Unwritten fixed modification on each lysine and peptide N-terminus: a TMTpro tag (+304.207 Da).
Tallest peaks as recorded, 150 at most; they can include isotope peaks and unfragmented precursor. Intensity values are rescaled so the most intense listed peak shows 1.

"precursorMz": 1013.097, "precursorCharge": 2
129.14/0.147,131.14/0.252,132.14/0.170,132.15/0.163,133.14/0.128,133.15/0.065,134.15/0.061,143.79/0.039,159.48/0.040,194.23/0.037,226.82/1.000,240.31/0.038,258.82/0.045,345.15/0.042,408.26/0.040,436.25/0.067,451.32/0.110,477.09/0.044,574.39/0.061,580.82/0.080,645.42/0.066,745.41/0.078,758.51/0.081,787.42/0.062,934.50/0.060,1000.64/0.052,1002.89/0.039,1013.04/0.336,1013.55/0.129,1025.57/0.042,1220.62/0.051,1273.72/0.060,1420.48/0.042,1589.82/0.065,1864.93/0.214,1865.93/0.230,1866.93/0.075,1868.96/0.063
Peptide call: GLVALIEASDAMVK
Confidence: strong
Next best: none
Elemental formula: C78[13C]14H159N17[15N]4O26S
Monoisotopic mass: 2024.1837 Da
Backbone bonds with an ion: 6 of 13
Fragment ions: 451.32 y1, 1025.57 y7, 574.39 b3, 645.42 b4, 758.51 b5, 1000.64 b7, 1273.72 b10, 129.14 tag reporter, 131.14 tag reporter, 132.14 tag reporter, 132.15 tag reporter, 133.14 tag reporter, 133.15 tag reporter, 134.15 tag reporter

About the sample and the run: The peptides come from proteins digested with trypsin. Instrument: Orbitrap Fusion Lumos.